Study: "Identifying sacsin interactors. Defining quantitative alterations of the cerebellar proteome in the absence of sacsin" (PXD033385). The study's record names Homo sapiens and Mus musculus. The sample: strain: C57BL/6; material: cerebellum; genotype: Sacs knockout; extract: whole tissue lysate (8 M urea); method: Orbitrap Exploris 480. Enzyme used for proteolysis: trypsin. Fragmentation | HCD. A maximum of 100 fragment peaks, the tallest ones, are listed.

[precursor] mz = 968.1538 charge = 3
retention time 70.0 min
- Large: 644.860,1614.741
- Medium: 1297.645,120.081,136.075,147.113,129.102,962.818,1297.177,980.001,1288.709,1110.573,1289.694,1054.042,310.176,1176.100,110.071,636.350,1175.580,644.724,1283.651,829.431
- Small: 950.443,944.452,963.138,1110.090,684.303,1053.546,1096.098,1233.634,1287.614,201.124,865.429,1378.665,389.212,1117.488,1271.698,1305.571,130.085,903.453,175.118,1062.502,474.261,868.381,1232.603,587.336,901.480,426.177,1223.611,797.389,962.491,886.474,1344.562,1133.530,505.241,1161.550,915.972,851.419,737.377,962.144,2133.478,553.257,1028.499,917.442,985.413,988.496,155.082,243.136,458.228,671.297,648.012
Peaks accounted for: 120.081 = Imm-F, 129.102 = y1-18, 130.085 = y1-17, 136.075 = Imm-Y, 147.113 = y1, 310.176 = y2, 474.261 = b7^2, 553.257 = y4, 587.336 = b9^2, 636.350 = b10-17^2, 644.860 = b10^2, 684.303 = y5, 737.377 = b5, 797.389 = y6, 829.431 = b14^2, 944.452 = y7, 962.144 = p-18^3, 962.491 = p-17^3, 980.001 = b17^2, 1053.546 = b18^2, 1054.042 = b18^2 M+1, 1110.090 = b19^2, 1223.611 = b21-18^2, 1232.603 = b21^2, 1271.698 = b10-17, 1288.709 = b10, 1378.665 = b23^2, 1614.741 = y14
Proposed sequence: RFNRYPLIIDPSGQATEFIMNEYK (prob. 0.99)
Modifications: none; Chemical formula: C132H200N34O38S; Theoretical neutral mass: 2901.4483 Da; Share of listed intensity explained: 59%; Observed mass: 2901.440 Da; Residues whose order the peaks leave open: R1-Y5, P6-L7, P11-Q14, A15-E17